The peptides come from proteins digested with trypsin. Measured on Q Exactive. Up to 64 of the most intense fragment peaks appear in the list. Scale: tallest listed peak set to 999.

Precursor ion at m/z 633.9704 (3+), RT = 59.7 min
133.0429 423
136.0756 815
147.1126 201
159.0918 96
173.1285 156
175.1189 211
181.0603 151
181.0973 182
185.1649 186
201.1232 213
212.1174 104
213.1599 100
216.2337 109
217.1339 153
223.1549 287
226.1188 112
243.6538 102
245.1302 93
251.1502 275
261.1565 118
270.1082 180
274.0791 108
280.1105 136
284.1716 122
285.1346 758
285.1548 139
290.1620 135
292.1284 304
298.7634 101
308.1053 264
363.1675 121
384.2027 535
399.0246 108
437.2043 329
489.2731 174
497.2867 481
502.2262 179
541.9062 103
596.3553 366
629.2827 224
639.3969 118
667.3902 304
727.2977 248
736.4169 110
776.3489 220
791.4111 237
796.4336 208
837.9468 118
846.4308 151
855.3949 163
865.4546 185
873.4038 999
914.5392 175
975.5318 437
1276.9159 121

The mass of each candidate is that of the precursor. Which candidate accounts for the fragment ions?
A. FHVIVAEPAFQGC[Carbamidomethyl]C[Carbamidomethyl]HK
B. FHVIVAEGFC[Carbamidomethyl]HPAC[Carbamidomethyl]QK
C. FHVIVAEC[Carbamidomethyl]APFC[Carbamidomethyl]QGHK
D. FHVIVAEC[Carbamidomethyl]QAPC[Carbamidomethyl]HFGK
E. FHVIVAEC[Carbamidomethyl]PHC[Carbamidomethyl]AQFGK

Answer: C, FHVIVAEC[Carbamidomethyl]APFC[Carbamidomethyl]QGHK. Match counts for b and y ions: 8 for A, 7 for B, 12 for C, 7 for D and 7 for E.

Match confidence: firm, 99%
Fragment ions:
m/z 133.04: C(cam) immonium
m/z 147.11: y1
m/z 284.17: y2
m/z 285.13: b2
m/z 384.20: b3
m/z 437.20: y7++
m/z 497.29: b4
m/z 596.36: b5
m/z 629.28: y5
m/z 639.40: a6
m/z 667.39: b6
m/z 727.30: int PFC[Carbamidomethyl]QGH
m/z 776.35: y6
m/z 796.43: b7
m/z 873.40: y7